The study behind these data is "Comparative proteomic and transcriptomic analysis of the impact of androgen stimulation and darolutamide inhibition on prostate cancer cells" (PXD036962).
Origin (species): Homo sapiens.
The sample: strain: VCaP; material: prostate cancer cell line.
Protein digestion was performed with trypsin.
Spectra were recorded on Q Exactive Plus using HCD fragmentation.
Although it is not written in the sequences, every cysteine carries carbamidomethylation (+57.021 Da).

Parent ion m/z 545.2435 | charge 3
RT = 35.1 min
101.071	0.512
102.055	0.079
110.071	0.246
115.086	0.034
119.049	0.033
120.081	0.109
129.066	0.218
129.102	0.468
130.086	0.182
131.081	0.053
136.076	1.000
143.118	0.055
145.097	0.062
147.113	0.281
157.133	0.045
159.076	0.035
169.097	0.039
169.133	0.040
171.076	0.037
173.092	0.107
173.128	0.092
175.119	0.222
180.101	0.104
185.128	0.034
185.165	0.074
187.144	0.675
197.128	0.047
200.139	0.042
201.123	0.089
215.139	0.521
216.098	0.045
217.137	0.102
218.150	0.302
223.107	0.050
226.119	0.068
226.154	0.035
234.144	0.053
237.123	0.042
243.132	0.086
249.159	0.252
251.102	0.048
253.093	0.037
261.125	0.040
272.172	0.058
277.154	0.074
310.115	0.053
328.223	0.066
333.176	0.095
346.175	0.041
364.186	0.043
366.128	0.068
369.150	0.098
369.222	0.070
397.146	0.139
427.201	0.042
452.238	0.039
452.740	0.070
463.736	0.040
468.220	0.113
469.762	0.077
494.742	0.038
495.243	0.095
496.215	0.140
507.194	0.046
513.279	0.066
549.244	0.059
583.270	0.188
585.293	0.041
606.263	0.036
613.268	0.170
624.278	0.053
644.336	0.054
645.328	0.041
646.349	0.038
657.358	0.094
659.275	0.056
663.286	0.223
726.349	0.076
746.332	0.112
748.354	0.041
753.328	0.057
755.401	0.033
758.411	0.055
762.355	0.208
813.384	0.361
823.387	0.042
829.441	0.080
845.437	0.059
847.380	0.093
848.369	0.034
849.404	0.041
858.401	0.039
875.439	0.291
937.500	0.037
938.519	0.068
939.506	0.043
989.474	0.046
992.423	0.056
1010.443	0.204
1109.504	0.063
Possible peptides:
* GASGDHVYTYSYDAK (confidence 99%)
Mods: none; Elemental formula: C72H100N18O26; Precursor mass error: +1.9 ppm; Share of listed intensity explained: 40%; Backbone bonds with an ion: 10 of 14; Order not shown by the fragments: G1-A2, G4-H6, S11-Y12
Ions assigned: 136.076 is imm Y, 101.071 is a2, 129.102 is y1-H2O, 218.150 is y2, 147.113 is y1, 110.071 is imm H, 129.066 is b2, 1010.443 is y8, 583.270 is y5, 130.086 is y1-NH3, 397.146 is int SGDH, 746.332 is y6, 333.176 is y3, 847.380 is y7, 201.123 is y2-NH3, 366.128 is int SYD, 1109.504 is y9, 753.328 is y13++, 310.115 is int GDH, 507.194 is b6-H2O, 216.098 is b3, 364.186 is int VYT, 200.139 is y2-H2O, 346.175 is int VYT-H2O, 606.263 is b7-H2O